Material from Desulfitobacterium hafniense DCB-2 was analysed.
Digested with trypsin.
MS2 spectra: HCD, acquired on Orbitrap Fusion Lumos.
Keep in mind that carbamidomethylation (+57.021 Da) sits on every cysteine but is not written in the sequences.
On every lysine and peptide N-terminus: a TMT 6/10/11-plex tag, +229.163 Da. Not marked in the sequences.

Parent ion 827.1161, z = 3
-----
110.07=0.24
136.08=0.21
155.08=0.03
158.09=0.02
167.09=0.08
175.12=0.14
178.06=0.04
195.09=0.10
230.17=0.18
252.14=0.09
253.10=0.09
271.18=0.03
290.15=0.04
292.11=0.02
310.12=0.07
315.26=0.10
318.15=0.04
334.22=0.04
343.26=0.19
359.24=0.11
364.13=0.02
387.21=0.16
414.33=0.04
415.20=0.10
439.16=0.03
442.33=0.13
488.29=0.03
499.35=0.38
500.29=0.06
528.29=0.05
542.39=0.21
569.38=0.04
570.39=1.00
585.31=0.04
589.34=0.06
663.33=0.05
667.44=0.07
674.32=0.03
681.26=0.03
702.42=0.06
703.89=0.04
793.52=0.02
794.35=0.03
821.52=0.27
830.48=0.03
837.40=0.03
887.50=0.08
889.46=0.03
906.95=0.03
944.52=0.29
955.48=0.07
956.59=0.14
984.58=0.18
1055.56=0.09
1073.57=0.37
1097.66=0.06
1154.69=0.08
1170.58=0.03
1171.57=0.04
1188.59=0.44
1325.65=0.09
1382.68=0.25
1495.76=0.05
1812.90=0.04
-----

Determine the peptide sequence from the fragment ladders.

The neutral mass calculated from the precursor m/z 827.1161 and charge 3+ is 2478.326 Da.

The y ladder begins at 19.018 (water plus a proton) and is read from the C-terminus:
y1 175.12: +156.10 = R
y3 359.24: +184.12 = a mass that would fit A + L/I
y4 488.29: +129.05 = E
y5 589.34: +101.05 = T
y6 702.42: +113.08 = L/I
y7 830.48: +128.06 = Q
y8 887.50: +57.02 = G
y9 944.52: +57.02 = G
y10 1073.57: +129.05 = E
y11 1188.59: +115.02 = D
y12 1325.65: +137.06 = H
y13 1382.68: +57.03 = G
y14 1495.76: +113.08 = L/I
y ion 1812.90: +317.14 = a gap that this step does not resolve
How far from the last y ion to MH+? 666.43 = a gap that this step does not resolve

Series: b; read from: N-terminus; start: a proton (1.007):
b1 343.26: +342.25 = L/I with the terminal +229.16
b2 442.33: +99.07 = V
b3 499.35: +57.02 = G
b4 570.39: +71.04 = A
b5 667.44: +97.05 = P
b7 821.52: +154.08 = a mass that would fit G + P
b8 984.58: +163.06 = Y
b9 1097.66: +113.08 = L/I
b10 1154.69: +57.03 = G

Reading, N- to C-terminus: LVGAP[154.08]YLGHDEGGQLTE[184.12]R (unresolved stretches are given as masses). Each L may be isoleucine.

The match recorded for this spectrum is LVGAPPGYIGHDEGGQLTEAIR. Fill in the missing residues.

Gap 154.08 -> PG (154.074)
Gap 184.12 -> AI (184.121)
Whole peptide: calculated 2478.307 Da, measured 2478.326.

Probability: 0.99
Fragment annotation:
ion	m/z
y1	175.12
y3	359.24
y4	488.29
y5	589.34
y6	702.42
y7	830.48
y8	887.50
y9	944.52
y10	1073.57
y11	1188.59
y12	1325.65
y12^2	663.33
y13	1382.68
y14	1495.76
y17	1812.90
y17^2	906.95
y18^2	955.48
b1	343.26
b2	442.33
b3	499.35
b4	570.39
b5	667.44
b7	821.52
b8	984.58
b9	1097.66
b10	1154.69
b12^2	703.89
b16^2	889.46
y1-17	158.09
y2-17	271.18
y10-18	1055.56
y10-18^2	528.29
y11-18	1170.58
y11-17	1171.57
a1	315.26
a2	414.33
a4	542.39
a7	793.52
a8	956.59
int PG	155.08
int GH-28	167.09
int GH	195.09
int PPG	252.14
int HD	253.10
int GHD	310.12
int PGY	318.15
int PPGY	415.20
int GHDE	439.16
int PPGYIG	585.31
immonium H	110.07
immonium Y	136.08
whole tag	230.17